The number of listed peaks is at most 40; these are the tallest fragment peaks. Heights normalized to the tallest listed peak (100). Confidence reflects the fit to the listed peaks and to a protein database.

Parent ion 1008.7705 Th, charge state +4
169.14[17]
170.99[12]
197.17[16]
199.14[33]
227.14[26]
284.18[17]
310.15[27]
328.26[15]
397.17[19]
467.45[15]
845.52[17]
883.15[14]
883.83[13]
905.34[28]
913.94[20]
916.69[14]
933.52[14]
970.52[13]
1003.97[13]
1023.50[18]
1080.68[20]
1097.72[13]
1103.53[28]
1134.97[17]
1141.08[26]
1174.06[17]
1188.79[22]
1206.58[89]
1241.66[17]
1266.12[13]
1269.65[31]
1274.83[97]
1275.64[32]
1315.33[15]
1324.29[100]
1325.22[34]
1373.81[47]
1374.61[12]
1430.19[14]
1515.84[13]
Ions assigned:
1324.29  y23++
1274.83  y22++
1206.58  y32+++
1373.81  y24++
199.14  a2+
1269.65  y34+++ or b12-NH3+
1103.53  b21++
310.15  b3-H2O+
227.14  b2+
1188.79  y20++
1080.68  y18++
913.94  y15++
397.17  b4-H2O+
845.52  y14++
328.26  b3+
1315.33  y23-H2O++
467.45  y8++
1430.19  y25++
933.52  y8+
883.15  y23+++
1515.84  y27++
970.52  y16++
Possible identities:
- LLTSPVLYDGNLVVGDSEGYLHWINVEDGRFVAQQK	85%
- none of these	15%
PTMs: none
Chemical formula: C183H279N47O56
Error: +2.5 ppm
Share of listed intensity explained: 68%

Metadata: The protein sample was treated with trypsin for digestion. Spectra were recorded on Orbitrap Fusion using HCD fragmentation. Fragment masses are of low resolution, good to about 0.5 m/z.